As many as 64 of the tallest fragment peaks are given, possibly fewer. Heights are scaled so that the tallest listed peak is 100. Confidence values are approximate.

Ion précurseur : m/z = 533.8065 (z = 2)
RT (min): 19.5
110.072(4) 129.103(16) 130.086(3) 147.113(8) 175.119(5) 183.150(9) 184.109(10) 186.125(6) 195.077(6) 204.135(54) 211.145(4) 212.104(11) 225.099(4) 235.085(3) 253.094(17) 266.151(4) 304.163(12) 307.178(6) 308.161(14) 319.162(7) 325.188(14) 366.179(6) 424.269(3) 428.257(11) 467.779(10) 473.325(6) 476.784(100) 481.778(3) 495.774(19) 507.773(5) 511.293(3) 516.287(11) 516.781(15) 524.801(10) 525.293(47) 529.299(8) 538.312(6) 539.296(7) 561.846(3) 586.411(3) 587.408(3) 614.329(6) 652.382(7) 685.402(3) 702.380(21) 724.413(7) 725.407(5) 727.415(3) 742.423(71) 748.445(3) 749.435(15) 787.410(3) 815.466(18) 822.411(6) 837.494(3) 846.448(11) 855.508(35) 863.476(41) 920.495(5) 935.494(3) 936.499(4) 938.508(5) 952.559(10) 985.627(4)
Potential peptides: {"NPLGRPLDGK": 0.99}
PTMs: none
Calculated monoisotopic mass: 1065.5931 Da
Error: +5.0 ppm
Share of listed intensity explained: 71%
Backbone bonds with an ion: 8 of 9
Precursor neutral mass: 1065.598 Da
Order not shown by the fragments: P6-L7
Assigned peaks:
110.072(4)[?] 129.103(16)[y1-H2O] 130.086(3)[y1-NH3] 147.113(8)[y1] 175.119(5)[?] 183.150(9)[internal PL-CO] 184.109(10)[a2] 186.125(6)[y2-H2O] 195.077(6)[b2-NH3] 204.135(54)[y2] 211.145(4)[internal PL] 212.104(11)[b2] 225.099(4)[?] 235.085(3)[?] 253.094(17)[?] 266.151(4)[?] 304.163(12)[?] 307.178(6)[b3-H2O] 308.161(14)[b3-NH3] 319.162(7)[y3] 325.188(14)[b3] 366.179(6)[?] 424.269(3)[internal PLGR] 428.257(11)[y8++] 467.779(10)[y9-H2O++] 473.325(6)[?] 476.784(100)[y9++] 481.778(3)[?] 495.774(19)[?] 507.773(5)[?] 511.293(3)[y5-H2O] 516.287(11)[?] 516.781(15)[?] 524.801(10)[parent-H2O++] 525.293(47)[parent-NH3++] 529.299(8)[y5] 538.312(6)[b5] 539.296(7)[?] 561.846(3)[?] 586.411(3)[?] 587.408(3)[?] 614.329(6)[?] 652.382(7)[?] 685.402(3)[y6] 702.380(21)[?] 724.413(7)[y7-H2O] 725.407(5)[?] 727.415(3)[?] 742.423(71)[y7] 748.445(3)[b7] 749.435(15)[?] 787.410(3)[?] 815.466(18)[?] 822.411(6)[?] 837.494(3)[y8-H2O] 846.448(11)[b8-NH3] 855.508(35)[y8] 863.476(41)[b8] 920.495(5)[b9] 935.494(3)[?] 936.499(4)[?] 938.508(5)[?] 952.559(10)[y9] 985.627(4)[?]

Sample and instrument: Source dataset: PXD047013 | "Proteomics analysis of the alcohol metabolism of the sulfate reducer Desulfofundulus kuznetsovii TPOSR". The material is from Desulfofundulus sp. TPOSR. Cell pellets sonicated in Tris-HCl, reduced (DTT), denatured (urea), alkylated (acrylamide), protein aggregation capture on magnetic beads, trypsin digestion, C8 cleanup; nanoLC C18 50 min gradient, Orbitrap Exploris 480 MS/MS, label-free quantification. Recorded for this sample: strain: TPOSR (DSM 110707); genome: GCF_011393055.1; material: cells; treatment: lactate (20 mM) as electron donor; time: mid-exponential phase. The peptides result from digestion with trypsin. The peptide ions were fragmented by HCD; the mass spectrometer was Orbitrap Exploris 480.